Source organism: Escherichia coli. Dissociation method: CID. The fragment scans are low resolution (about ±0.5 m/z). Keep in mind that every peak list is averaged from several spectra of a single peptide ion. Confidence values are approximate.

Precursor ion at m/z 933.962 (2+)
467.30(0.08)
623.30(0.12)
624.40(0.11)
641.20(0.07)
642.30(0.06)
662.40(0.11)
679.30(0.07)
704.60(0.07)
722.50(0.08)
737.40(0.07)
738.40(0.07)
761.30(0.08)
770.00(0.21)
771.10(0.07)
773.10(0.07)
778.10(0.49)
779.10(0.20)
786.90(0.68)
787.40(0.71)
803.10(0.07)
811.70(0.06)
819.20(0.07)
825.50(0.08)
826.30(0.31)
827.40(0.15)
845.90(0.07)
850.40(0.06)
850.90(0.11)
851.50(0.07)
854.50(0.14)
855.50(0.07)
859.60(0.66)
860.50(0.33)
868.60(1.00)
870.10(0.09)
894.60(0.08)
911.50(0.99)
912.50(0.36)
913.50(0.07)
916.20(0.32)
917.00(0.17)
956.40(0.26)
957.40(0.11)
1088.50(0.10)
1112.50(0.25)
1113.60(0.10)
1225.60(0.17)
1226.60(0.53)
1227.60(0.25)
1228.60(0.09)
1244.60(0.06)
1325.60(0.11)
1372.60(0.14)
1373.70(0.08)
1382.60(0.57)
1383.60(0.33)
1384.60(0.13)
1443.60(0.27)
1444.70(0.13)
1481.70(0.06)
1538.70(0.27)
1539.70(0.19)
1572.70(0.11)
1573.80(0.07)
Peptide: NTIGVGVNRPGC(+57.02)FAEYL
Confidence: 0.99
Mods: carbamidomethylation on C12
Chemical formula: C82H127N23O25S
Monoisotopic mass: 1865.9094 Da
Matched intensity: 62%
Organism: Escherichia coli
Order not fixed by the main ion series: N1-T2, P10-C12
Peak labels: 642.30 y5, 956.40 y8, 1112.50 y9, 1226.60 y10, 1325.60 y11, 1382.60 y12, 1481.70 y13, 1538.70 y14, 770.00 y14²⁺, 826.30 y15²⁺, 641.20 b7, 911.50 b9, 1225.60 b12, 1372.60 b13, 1443.60 b14, 722.50 b14²⁺, 1572.70 b15, 786.90 b15²⁺, 868.60 b16²⁺, 467.30 b5-H2O, 623.30 b7-H2O, 737.40 b8-H2O, 738.40 b8-NH3, 894.60 b9-NH3, 912.50 b9+i, 957.40 y8+i, 1113.60 y9+i, 1227.60 y10+i, 1373.70 b13+i, 1383.60 y12+i, 1444.70 b14+i, 1539.70 y14+i, 1573.80 b15+i